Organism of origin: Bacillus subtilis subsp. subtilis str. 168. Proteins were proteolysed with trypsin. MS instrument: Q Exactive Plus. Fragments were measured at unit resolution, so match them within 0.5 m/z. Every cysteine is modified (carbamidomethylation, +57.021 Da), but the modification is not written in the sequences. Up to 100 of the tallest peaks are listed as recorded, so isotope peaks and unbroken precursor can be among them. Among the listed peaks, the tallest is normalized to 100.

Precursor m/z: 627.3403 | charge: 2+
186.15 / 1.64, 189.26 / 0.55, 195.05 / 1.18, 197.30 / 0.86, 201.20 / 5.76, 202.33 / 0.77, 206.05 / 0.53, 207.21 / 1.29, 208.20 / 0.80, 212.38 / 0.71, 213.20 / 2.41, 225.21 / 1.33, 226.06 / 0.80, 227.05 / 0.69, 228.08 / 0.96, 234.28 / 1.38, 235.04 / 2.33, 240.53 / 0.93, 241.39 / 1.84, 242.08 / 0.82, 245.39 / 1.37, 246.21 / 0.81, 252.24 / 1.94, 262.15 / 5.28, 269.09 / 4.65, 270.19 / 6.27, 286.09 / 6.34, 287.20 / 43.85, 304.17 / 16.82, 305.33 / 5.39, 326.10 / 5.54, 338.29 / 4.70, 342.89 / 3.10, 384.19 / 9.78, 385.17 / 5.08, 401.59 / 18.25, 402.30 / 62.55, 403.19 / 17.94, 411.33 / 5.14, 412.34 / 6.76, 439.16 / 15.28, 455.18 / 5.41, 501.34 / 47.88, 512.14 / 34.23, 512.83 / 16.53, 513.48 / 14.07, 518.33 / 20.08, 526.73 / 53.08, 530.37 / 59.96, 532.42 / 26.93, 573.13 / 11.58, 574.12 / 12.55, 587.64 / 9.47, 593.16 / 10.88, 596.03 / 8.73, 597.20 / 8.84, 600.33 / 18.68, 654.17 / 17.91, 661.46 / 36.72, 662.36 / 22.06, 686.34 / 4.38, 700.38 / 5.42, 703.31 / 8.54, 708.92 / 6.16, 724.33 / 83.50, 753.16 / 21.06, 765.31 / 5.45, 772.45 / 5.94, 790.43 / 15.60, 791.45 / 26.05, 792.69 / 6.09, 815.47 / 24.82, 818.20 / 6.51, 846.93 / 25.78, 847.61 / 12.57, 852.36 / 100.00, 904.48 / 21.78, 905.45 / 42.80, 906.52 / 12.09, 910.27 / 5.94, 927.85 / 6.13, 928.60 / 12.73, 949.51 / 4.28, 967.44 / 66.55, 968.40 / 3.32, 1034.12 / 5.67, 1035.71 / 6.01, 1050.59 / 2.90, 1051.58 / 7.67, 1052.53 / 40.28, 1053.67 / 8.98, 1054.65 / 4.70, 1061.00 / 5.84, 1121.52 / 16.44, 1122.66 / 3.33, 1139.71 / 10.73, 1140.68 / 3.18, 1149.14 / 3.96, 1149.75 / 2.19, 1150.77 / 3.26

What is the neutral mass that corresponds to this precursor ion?
With 1.00728 as the proton mass, (m/z − 1.00728) × 2 = 1252.666 Da.

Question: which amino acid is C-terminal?
That is asparagine (N).

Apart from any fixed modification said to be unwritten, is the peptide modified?
None.

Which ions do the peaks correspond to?
213.20 = b2, 269.09 = y3-H2O, 270.19 = y3-NH3, 287.20 = y3, 384.19 = y4-H2O, 402.30 = y4, 403.19 = y4 13C, 411.33 = a4, 439.16 = b4, 530.37 = y5, 700.38 = y7, 724.33 = b7, 815.47 = y8, 852.36 = b8, 928.60 = y9, 949.51 = b9-H2O, 967.44 = b9, 968.40 = b9 13C, 1121.52 = b11, 1122.66 = b11 13C

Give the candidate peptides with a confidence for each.
VLLIDAVQDPGN, confident, 99%

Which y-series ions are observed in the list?
y3, y4, y5, y7, y8 and y9.

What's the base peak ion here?
m/z 852.36 is b8: the first 8 residues (VLLIDAVQ), charge 1+.

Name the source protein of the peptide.
23S rRNA (guanosine(2553)-2'-O)-methyltransferase RlmP (rlmP, P94538), residues 106 to 117.

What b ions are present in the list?
b2, b4, b7, b8, b9 and b11.